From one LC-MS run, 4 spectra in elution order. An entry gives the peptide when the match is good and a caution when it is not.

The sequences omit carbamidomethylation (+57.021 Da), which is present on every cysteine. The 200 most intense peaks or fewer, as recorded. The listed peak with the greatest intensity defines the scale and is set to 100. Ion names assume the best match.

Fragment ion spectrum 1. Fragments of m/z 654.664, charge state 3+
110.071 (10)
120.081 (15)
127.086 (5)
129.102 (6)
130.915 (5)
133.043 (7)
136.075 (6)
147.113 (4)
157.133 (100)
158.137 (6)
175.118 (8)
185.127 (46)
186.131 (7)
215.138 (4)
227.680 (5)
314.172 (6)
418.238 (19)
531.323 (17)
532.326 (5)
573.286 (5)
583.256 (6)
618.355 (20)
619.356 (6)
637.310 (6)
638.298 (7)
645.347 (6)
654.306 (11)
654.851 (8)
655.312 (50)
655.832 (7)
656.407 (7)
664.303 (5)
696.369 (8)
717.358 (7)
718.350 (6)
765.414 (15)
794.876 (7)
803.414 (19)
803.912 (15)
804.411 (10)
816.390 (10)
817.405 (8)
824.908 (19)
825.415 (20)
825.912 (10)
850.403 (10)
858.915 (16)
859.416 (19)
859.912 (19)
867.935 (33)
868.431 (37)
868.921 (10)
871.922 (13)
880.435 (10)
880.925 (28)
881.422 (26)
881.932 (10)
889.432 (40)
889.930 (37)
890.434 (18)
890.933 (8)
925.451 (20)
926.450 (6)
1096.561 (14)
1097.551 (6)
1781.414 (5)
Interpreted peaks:
y1+ +R 175.118
y4+ +AAT 418.238
y5+ +L 531.323
y6+ +S 618.355
y7+ +F 765.414
y8+ +C 925.451
y9+ +K[Carbamyl] 1096.561
y12++ +THV 717.358
y14++ +TN 824.908
y15++ +E 889.432
b2+ +AL 185.127
b3+ +E 314.172
y14-NH3++ 816.390
y15-H2O++ 880.435
y15-NH3++ 880.925
b11-NH3++ 664.303
a2+ 157.133
immonium H 110.071
immonium F 120.081
immonium C(cam) 133.043
a2+ isotope 158.137
b2+ isotope 186.131
y5+ isotope 532.326
y6+ isotope 619.356
y14++ isotope 825.415
y14++ 2nd isotope 825.912
y15-NH3++ isotope 881.422
y15++ isotope 889.930
y15++ 2nd isotope 890.434
y15++ 3rd isotope 890.933
y8+ isotope 926.450
Proposed sequence: ALETNTHVK[Carbamyl]CFSLAATR
Probability: 0.90
Observed mass: 1960.970 Da

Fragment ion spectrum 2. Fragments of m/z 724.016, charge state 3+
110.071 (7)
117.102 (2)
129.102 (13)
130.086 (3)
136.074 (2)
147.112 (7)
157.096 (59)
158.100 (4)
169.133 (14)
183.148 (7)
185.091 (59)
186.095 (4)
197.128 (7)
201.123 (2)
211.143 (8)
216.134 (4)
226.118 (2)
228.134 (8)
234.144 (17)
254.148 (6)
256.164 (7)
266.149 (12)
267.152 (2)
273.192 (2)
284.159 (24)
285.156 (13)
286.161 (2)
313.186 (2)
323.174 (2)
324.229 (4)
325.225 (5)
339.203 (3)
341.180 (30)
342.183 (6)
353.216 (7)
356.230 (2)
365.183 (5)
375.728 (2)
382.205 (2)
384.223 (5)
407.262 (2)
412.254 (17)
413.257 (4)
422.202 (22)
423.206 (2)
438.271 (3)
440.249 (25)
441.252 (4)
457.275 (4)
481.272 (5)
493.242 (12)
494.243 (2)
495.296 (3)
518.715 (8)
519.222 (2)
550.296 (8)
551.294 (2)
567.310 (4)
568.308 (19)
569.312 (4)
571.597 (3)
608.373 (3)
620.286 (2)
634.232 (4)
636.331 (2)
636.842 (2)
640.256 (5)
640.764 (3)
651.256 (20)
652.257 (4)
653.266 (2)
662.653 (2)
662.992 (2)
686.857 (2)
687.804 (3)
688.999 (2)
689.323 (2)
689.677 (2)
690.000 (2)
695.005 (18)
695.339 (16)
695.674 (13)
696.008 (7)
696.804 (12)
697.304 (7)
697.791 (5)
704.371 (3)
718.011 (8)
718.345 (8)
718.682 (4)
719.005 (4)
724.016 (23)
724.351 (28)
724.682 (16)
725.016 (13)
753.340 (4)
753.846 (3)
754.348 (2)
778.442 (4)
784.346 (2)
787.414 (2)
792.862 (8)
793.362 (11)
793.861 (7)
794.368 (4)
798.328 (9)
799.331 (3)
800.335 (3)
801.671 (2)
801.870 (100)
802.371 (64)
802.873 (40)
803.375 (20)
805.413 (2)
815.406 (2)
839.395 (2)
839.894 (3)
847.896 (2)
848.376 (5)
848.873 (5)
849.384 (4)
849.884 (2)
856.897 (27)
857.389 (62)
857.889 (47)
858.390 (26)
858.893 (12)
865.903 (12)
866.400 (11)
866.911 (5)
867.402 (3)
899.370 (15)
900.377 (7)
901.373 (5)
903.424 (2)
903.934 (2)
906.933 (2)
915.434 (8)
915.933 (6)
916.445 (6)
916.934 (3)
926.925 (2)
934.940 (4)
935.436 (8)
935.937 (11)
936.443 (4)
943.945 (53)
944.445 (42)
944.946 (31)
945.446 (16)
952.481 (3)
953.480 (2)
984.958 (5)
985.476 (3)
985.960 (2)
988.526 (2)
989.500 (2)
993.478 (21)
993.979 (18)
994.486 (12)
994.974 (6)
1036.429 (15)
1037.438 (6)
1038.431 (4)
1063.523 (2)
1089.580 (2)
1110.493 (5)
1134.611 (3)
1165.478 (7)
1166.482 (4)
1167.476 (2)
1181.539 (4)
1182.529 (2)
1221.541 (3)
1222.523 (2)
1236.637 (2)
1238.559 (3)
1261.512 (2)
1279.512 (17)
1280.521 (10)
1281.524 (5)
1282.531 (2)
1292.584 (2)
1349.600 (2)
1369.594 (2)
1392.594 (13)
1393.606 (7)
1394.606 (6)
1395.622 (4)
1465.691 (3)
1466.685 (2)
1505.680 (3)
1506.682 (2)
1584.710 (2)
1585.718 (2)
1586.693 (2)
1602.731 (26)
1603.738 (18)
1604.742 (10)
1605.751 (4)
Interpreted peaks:
y1+ +K 147.112
y2+ +S[Dehydrated] 216.134
y6+ 651.256
y7+ +F 798.328
y8+ +T 899.370
y9+ +H 1036.429
y9++ 518.715
y10+ +E 1165.478
y11+ +N 1279.512
y11++ 640.256
y12+ +L 1392.594
y12++ 696.804
y13+ +I 1505.680
y13++ 753.340
y14+ +P 1602.731
y14++ 801.870
y15++ +Q 865.903
y16++ +V 915.434
y17++ +G 943.945
y18++ +V 993.478
y18+++ 662.653
y19+++ +P 695.005
b2+ +SP 185.091
b3+ +V 284.159
b4+ +G 341.180
b5+ +V 440.249
b6+ +Q 568.308
b8+ +PI 778.442
b11+ +LNE 1134.611
b12++ +H 636.331
b13++ +T 686.857
y1-H2O+ 129.102
y1-NH3+ 130.086
y6-NH3+ 634.232
y11-H2O+ 1261.512
y14-H2O+ 1584.710
y14-NH3+ 1585.718
y14-H2O++ 792.862
y14-NH3++ 793.362
y15-H2O++ 856.897
y15-NH3++ 857.389
y17-H2O++ 934.940
y17-NH3++ 935.436
y18-NH3++ 984.958
b3-H2O+ 266.149
b6-H2O+ 550.296
a2+ 157.096
a3+ 256.164
a4+ 313.186
a5+ 412.254
p-H2O+++ 718.011
p+++ 724.016
internal PV-CO 169.133
internal PI-CO 183.148
internal PV 197.128
internal PI 211.143
internal QP 226.118
internal VQ 228.134
internal PVG 254.148
internal GVQ 285.156
internal PIL 324.229
internal QPI 339.203
internal PVGV 353.216
internal GVQP 382.205
internal VGVQ 384.223
internal VQPI 438.271
internal PVGVQ 481.272
internal PILNE 567.310
internal PILNEH 704.371
immonium H 110.071
a2+ isotope 158.100
b2+ isotope 186.095
b3-H2O+ isotope 267.152
internal GVQ isotope 286.161
b4+ isotope 342.183
a5+ isotope 413.257
b5+ isotope 441.252
y9++ isotope 519.222
b6-H2O+ isotope 551.294
b6+ isotope 569.312
y6+ isotope 652.257
y6+ 2nd isotope 653.266
y18+++ isotope 662.992
y19+++ isotope 695.339
y19+++ 2nd isotope 695.674
y19+++ 3rd isotope 696.008
y12++ isotope 697.304
p-H2O+++ isotope 718.345
p-H2O+++ 2nd isotope 718.682
p+++ isotope 724.351
p+++ 2nd isotope 724.682
p+++ 3rd isotope 725.016
y13++ isotope 753.846
y13++ 2nd isotope 754.348
y14-NH3++ isotope 793.861
y14-NH3++ 2nd isotope 794.368
y7+ isotope 799.331
y7+ 2nd isotope 800.335
y14++ isotope 802.371
y14++ 2nd isotope 802.873
y14++ 3rd isotope 803.375
y15-NH3++ isotope 857.889
y15-NH3++ 2nd isotope 858.390
y15-NH3++ 3rd isotope 858.893
y15++ isotope 866.400
y8+ isotope 900.377
y8+ 2nd isotope 901.373
y16++ isotope 915.933
y17-NH3++ isotope 935.937
y17-NH3++ 2nd isotope 936.443
y17++ isotope 944.445
y17++ 2nd isotope 944.946
y17++ 3rd isotope 945.446
y18++ isotope 993.979
y18++ 2nd isotope 994.486
y9+ isotope 1037.438
y10+ isotope 1166.482
y10+ 2nd isotope 1167.476
y11+ isotope 1280.521
y11+ 2nd isotope 1281.524
y11+ 3rd isotope 1282.531
y12+ isotope 1393.606
y12+ 2nd isotope 1394.606
y13+ isotope 1506.682
y14+ isotope 1603.738
y14+ 2nd isotope 1604.742
y14+ 3rd isotope 1605.751
Proposed sequence: SPVGVQPILNEHTFCAGM[Oxidation]S[Dehydrated]K
Probability: 0.65
Other possibilities: something unlisted [0.35]
Observed mass: 2169.026 Da

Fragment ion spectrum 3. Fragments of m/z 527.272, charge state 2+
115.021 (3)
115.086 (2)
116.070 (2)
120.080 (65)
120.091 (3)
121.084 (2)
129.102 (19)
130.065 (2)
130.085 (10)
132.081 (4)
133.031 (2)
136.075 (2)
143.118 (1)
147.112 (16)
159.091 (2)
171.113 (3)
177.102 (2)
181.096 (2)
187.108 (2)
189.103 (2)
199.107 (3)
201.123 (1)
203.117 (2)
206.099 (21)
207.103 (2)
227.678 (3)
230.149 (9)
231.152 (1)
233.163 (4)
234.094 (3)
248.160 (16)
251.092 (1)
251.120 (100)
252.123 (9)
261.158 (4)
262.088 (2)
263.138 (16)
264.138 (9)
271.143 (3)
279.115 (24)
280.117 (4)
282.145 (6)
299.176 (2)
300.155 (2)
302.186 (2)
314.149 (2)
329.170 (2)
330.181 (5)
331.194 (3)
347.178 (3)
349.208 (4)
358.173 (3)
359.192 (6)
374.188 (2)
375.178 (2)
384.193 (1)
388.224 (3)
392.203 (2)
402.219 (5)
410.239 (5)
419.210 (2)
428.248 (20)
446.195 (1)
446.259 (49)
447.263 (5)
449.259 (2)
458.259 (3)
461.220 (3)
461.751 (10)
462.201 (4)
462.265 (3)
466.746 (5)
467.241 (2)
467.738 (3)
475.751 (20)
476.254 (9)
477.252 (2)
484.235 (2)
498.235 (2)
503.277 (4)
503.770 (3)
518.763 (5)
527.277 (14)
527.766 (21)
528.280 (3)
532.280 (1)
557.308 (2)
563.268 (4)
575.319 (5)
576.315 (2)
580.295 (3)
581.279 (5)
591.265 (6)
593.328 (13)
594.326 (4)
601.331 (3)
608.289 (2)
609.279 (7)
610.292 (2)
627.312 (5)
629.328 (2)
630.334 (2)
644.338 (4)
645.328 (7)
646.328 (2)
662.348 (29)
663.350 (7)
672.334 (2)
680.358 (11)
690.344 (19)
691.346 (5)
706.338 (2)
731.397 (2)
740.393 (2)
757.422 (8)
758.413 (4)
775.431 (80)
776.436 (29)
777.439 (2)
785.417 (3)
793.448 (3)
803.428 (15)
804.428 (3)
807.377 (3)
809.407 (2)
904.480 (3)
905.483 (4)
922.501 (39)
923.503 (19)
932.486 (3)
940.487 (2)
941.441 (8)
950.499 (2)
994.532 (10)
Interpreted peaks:
y1+ +K 147.112
y2+ +T 248.160
y3+ +T 349.208
y4+ +P 446.259
y5+ +F 593.328
y6+ +S[Dehydrated] 662.348
y7+ +L 775.431
y7++ 388.224
y8+ +F 922.501
y8++ 461.751
b2+ +MF 279.115
b3+ +L 392.203
b4+ +S[Dehydrated] 461.220
b5+ +F 608.289
y1-H2O+ 129.102
y1-NH3+ 130.085
y2-H2O+ 230.149
y3-H2O+ 331.194
y4-H2O+ 428.248
y5-H2O+ 575.319
y6-H2O+ 644.338
y6-NH3+ 645.328
y7-H2O+ 757.422
y7-NH3+ 758.413
b3-H2O+ 374.188
a2+ 251.120
a5+ 580.295
p-NH3++ 518.763
p++ 527.277
internal PT-CO 171.113
internal PT-H2O 181.096
internal PT 199.107
internal FL-CO 233.163
internal FL 261.158
internal PTT-H2O 282.145
internal PTT 300.155
internal S[Dehydrated]FP 314.149
internal FLS[Dehydrated] 330.181
internal FLS[Dehydrated]F 477.252
immonium F 120.080
immonium F isotope 121.084
y2-H2O+ isotope 231.152
a2+ isotope 252.123
b2+ isotope 280.117
y4+ isotope 447.263
y5+ isotope 594.326
y6-NH3+ isotope 646.328
y6+ isotope 663.350
y7+ isotope 776.436
y7+ 2nd isotope 777.439
y8+ isotope 923.503
Proposed sequence: MFLS[Dehydrated]FPTTK
Probability: 0.75
Other possibilities: MFLSFPT[Dehydrated]TK [0.10]; something unlisted [0.15]
Positional isomers that this scan does not fully resolve.
Observed mass: 1052.529 Da

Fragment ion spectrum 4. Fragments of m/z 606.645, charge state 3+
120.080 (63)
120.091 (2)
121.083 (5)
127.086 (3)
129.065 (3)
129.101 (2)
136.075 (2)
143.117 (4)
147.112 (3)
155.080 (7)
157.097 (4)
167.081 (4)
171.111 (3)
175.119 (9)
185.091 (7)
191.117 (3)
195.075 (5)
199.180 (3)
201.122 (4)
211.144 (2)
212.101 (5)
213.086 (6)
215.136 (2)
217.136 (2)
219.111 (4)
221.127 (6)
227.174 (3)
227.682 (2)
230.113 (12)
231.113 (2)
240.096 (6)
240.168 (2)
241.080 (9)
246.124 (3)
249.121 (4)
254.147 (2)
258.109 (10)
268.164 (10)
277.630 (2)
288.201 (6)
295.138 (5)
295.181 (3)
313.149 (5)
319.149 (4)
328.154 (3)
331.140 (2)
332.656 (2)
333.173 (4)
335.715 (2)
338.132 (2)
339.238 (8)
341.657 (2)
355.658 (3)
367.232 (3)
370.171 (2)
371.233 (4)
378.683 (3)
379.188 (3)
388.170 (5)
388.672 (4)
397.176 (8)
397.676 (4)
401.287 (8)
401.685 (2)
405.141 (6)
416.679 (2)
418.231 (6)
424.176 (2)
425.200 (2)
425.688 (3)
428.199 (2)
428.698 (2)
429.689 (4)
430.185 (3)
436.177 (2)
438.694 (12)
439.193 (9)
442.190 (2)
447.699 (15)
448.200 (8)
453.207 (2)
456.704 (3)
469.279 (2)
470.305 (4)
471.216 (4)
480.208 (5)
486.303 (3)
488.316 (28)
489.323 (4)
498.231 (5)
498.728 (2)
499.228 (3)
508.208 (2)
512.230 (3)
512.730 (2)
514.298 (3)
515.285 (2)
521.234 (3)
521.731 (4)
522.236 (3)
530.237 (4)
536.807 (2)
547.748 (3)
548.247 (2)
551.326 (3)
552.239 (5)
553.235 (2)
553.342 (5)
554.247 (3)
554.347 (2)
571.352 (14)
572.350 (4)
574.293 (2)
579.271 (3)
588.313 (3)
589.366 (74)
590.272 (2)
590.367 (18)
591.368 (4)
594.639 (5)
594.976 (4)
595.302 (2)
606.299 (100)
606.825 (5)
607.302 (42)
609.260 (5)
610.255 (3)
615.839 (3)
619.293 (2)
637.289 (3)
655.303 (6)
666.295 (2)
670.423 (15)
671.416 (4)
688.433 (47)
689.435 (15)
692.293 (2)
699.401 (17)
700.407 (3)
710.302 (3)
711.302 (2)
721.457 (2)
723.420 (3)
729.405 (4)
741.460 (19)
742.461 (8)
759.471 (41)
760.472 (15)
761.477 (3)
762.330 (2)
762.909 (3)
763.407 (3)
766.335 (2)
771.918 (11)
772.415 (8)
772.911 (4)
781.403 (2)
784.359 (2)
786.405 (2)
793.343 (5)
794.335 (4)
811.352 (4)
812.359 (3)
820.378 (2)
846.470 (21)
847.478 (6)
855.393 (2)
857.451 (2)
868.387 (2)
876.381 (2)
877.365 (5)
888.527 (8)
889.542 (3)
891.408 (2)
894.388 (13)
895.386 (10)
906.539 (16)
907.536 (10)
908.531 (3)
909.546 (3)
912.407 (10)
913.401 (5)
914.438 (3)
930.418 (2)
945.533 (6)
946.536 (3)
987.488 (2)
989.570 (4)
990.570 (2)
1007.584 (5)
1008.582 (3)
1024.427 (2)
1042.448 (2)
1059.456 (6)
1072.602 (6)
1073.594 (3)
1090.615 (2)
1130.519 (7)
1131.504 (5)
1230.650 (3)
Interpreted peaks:
y1+ +R 175.119
y2+ +L 288.201
y3+ +I 401.287
y4+ +S 488.316
y5+ +T 589.366
y5++ 295.181
y6+ +V 688.433
y7+ +A 759.471
y8+ +F 906.539
y9+ +T 1007.584
b2+ +QE 258.109
b4+ +PS 442.190
b7+ +QGT[Dehydrated] 710.302
b8+ +T 811.352
b9+ +T 912.407
b10+ +F 1059.456
b11+ +A 1130.519
y4-H2O+ 470.305
y5-H2O+ 571.352
y6-H2O+ 670.423
y6-NH3+ 671.416
y6-H2O++ 335.715
y7-H2O+ 741.460
y7-H2O++ 371.233
y8-H2O+ 888.527
y9-H2O+ 989.570
y10-H2O+ 1090.615
y12-H2O++ 615.839
y15-H2O++ 771.918
b2-H2O+ 240.096
b2-NH3+ 241.080
b3-NH3+ 338.132
b4-H2O+ 424.176
b5-H2O+ 552.239
b6-H2O+ 609.260
b6-NH3+ 610.255
b7-H2O+ 692.293
b8-H2O+ 793.343
b8-NH3+ 794.335
b9-H2O+ 894.388
b10-NH3+ 1042.448
a2+ 230.113
internal AV-CO 143.117
internal PS-CO 157.097
internal PS-H2O 167.081
internal AV 171.111
internal PS 185.091
internal FA-CO 191.117
internal IL-CO 199.180
internal VT 201.122
internal FA 219.111
internal TF-CO 221.127
internal IL 227.174
internal TF-H2O 231.113
internal TF 249.121
internal PSQ-H2O 295.138
internal PSQ 313.149
internal PSQG 370.171
internal PSQGT[Dehydrated] 453.207
immonium F 120.080
immonium F isotope 121.083
y4+ isotope 489.323
y5+ isotope 590.367
y5+ 2nd isotope 591.368
y6+ isotope 689.435
b7+ isotope 711.302
y7-H2O+ isotope 742.461
y7+ isotope 760.472
y7+ 2nd isotope 761.477
y15-H2O++ isotope 772.415
y15-H2O++ 2nd isotope 772.911
b8+ isotope 812.359
b9-H2O+ isotope 895.386
y8+ isotope 907.536
y8+ 2nd isotope 908.531
y9-H2O+ isotope 990.570
y9+ isotope 1008.582
Proposed sequence: QEPSQGT[Dehydrated]TTFAVTSILR
Probability: 0.40
Other possibilities: QEPSQGTT[Dehydrated]TFAVTSILR [0.35]; QEPS[Dehydrated]QGTTTFAVTSILR [0.10]; something unlisted [0.15]
Positional isomers that this scan does not fully resolve.
Observed mass: 1816.913 Da

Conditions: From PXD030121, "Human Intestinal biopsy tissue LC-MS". Sample from Homo sapiens. Sample details: material: colon biopsy tissue; clinical group: severe ulcerative colitis; treatment: none (no infliximab history). Digestion of the proteins employed trypsin. Fragmentation by HCD; spectra measured on Orbitrap Exploris 480.